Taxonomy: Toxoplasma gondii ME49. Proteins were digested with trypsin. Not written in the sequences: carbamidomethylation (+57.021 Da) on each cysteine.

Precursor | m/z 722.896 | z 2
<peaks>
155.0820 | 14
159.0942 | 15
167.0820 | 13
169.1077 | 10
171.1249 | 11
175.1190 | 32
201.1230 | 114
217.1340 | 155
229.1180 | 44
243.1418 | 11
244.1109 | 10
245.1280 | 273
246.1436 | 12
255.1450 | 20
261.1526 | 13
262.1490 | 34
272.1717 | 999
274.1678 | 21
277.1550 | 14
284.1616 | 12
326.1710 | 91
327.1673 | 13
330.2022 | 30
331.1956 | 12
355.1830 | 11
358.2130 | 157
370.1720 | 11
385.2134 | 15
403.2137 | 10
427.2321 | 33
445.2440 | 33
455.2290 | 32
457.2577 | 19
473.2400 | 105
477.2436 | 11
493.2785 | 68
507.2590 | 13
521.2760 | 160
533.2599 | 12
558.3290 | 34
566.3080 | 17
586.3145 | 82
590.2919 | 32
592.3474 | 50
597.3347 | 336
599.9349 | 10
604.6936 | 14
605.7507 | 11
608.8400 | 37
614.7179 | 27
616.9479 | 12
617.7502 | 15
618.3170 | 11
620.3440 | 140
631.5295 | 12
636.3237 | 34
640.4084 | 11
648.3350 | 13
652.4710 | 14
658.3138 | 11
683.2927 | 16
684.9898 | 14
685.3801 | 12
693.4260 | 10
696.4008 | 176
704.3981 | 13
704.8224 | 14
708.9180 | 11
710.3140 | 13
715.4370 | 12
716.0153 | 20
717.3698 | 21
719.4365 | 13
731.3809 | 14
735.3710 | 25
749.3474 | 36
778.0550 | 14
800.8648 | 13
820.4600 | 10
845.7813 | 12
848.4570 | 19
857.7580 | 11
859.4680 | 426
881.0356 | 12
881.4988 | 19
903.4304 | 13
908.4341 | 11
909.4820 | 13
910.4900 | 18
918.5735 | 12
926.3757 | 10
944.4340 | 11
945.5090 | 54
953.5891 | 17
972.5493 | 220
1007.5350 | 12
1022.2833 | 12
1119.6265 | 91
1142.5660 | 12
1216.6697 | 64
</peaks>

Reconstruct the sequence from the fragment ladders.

The neutral mass is 1443.777 Da for the 2+ precursor at m/z 722.896.

Starting from water plus a proton (19.018), the y series reads from the C-terminus:
y1 175.1190: +156.1012 = R
y2 272.1717: +97.0527 = P
y? 597.3347: +325.1630 = a gap, not read here
y? 696.4008: +99.0661 = V
y? 859.4680: +163.0672 = Y
y? 972.5493: +113.0813 = L/I
y? 1119.6265: +147.0772 = F
y? 1216.6697: +97.0432 = P
What is left from the last y ion to MH+: 228.12 = perhaps D + L/I, or E + V (order unknown)

Here is the b series, read from the N-terminus and starting from a proton (1.007):
b2 229.1180: +228.1107 = perhaps D + L/I, or E + V, or M + P (order unknown)
b3 326.1710: +97.0530 = P
b4 473.2400: +147.0690 = F
b? 848.4570: +375.2170 = a gap, not read here
b? 945.5090: +97.0520 = P

Between the cleavages of b 945.5090 and y 272.1717, by the precursor mass: 228.11 = perhaps D + L/I, or E + V, or M + P (order unknown)

These steps get as far as {228.1107}PFLYVP{228.11}PR, leaving the gaps open. Read L as L or I.

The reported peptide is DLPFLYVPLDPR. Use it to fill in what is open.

DL weighs 228.111, for the gap of 228.1107.
LD weighs 228.111, for the gap of 228.11.
Whole peptide: calculated 1443.776 Da, measured 1443.777.

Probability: 99%
Assigned peaks:
y2 272.1717
y7 859.4680
y5 597.3347
int(PF) 245.1280
y8 972.5493
y6 696.4008
int(PFLY) 521.2760
int(LPF) 358.2130
int(PF-CO) 217.1340
int(PFLYV) 620.3440
a2 201.1230
b4 473.2400
y9 1119.6265
b3 326.1710
y10 1216.6697
b8 945.5090
b2 229.1180
y10++ 608.8400
a4 445.2440
y1 175.1190
b4-H2O 455.2290
y2-NH3 255.1450
b7 848.4570
b6-H2O 731.3809
int(LY) 277.1550
y3-NH3 370.1720
a7 820.4600